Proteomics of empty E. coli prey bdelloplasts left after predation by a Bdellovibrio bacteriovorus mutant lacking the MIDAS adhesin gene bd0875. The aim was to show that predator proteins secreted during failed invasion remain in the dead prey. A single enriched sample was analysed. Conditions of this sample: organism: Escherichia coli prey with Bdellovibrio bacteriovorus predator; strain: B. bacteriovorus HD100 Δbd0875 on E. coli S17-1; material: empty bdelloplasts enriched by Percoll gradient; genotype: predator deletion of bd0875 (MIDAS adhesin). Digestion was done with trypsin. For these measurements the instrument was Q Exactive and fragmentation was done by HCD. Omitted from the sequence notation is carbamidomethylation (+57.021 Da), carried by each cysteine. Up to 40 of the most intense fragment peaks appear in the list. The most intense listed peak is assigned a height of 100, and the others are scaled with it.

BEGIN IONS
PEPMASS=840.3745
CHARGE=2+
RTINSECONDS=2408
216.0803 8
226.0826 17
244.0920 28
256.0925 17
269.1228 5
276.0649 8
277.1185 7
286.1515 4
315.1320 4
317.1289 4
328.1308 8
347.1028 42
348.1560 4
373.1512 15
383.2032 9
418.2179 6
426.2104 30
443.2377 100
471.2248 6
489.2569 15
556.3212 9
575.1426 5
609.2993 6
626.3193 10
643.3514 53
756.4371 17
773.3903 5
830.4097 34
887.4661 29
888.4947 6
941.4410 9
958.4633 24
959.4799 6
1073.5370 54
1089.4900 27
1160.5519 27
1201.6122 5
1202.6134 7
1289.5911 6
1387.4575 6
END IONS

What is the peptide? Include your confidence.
{"ENFEAMQGFHAGWR": "99%"}

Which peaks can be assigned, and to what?
418.2179: y_3, 489.2569: y_4, 626.3193: y_5, 773.3903: y_6, 830.4097: y_7, 958.4633: y_8, 1089.4900: y_9, 1160.5519: y_10, 1289.5911: y_11, 244.0920: b_2, 609.2993: y_5-NH3, 941.4410: y_8-NH3, 471.2248: y_8-NH3++, 226.0826: b_2-H2O, 373.1512: b_3-H2O, 317.1289: MQG internal, 348.1560: FEA internal

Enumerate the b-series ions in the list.
b2.

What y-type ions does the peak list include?
y3, y4, y5, y6, y7, y8, y9, y10 and y11.

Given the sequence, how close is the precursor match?
Theoretical m/z 840.3728; mass error +2.0 ppm.

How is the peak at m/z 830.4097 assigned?
At m/z 830.4097 the ion is y_7, which denotes the last 7 residues (GFHAGWR), charge 1+.